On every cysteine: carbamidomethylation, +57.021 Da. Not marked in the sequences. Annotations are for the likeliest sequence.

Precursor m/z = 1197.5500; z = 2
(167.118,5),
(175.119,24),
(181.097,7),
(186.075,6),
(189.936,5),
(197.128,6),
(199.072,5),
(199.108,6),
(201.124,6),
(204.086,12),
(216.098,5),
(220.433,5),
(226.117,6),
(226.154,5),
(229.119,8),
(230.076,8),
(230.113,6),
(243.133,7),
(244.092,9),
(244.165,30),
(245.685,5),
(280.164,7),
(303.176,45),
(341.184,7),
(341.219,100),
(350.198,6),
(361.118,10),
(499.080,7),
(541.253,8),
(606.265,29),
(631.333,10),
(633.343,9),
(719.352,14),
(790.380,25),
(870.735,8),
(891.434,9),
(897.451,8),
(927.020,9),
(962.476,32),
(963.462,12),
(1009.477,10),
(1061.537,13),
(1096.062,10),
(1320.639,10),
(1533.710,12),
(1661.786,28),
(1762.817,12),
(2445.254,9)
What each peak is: 175.119 (y1), 201.124 (internal VE-CO), 216.098 (internal DQ-CO), 229.119 (internal VE), 230.113 (internal ATG), 244.092 (internal DQ), 244.165 (a3), 303.176 (y2), 361.118 (internal CEA), 606.265 (y5), 719.352 (y6), 790.380 (y7), 891.434 (y8), 962.476 (y9), 1061.537 (y10), 1533.710 (y14), 1661.786 (y16), 1762.817 (y17)
Best hit: SALCEATGADVEEVATAIGMDQR (0.99)
Modified residues: only the fixed ones
Precursor mass error: +0.7 ppm
Intensity explained: 50%
Neutral mass: 2393.085 Da
Order taken from the database: S1-A6, G8-A9, D10-E13, G19-D21

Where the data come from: The sample was prepared from Homo sapiens. The peptide ions were fragmented by HCD.